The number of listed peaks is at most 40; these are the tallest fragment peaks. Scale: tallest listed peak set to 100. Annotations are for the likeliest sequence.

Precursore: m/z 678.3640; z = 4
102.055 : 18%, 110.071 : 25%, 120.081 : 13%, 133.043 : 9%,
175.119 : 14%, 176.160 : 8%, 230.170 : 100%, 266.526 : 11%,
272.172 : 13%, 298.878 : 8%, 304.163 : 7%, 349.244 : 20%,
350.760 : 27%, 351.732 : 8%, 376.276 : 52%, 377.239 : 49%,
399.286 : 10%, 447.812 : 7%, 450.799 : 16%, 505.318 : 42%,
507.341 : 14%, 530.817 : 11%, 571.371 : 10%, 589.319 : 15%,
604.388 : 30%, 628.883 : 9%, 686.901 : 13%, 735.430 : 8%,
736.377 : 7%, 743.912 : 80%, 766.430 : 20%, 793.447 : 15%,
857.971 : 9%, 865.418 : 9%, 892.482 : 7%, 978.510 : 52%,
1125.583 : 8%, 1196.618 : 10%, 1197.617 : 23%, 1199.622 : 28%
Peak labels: immonium E 102.055; immonium C(cam) 133.043; intact tag 230.170; b2^2+ 351.732; y1 376.276; b4^2+ 450.799; y2 505.318; b5^2+ 507.341; b6^2+ 571.371; y3 604.388; b7^2+ 628.883; y4 735.430; b9^2+ 743.912; b10^2+ 793.447; b11^2+ 857.971
Possible identities:
1. (tmt)-K(tmt)DVVIQDDDVEC(cam)TMVEK(tmt) (firm)
Mods: a TMT 6/10/11-plex tag on the N-terminus, a TMT 6/10/11-plex tag on K1, carbamidomethylation on C12 and a TMT 6/10/11-plex tag on K17; Theoretical neutral mass: 2709.4174 Da; Matched intensity: 50%; Backbone bonds with an ion: 12 of 16; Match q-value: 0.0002; Precursor neutral mass: 2709.427 Da

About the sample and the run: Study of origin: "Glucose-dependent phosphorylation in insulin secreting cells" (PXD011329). Derived from Rattus norvegicus. Recorded for this sample: strain: INS-1E; material: cell lysate; medium: Krebs-Ringer bicarbonate HEPES buffer; extract: TiO2 phosphopeptide-enriched; multiplexed conditions: high glucose 16.7 mM and low glucose 2.5 mM at 5, 30 and 60 min. The protease here was trypsin. These spectra were measured on LTQ Orbitrap Elite.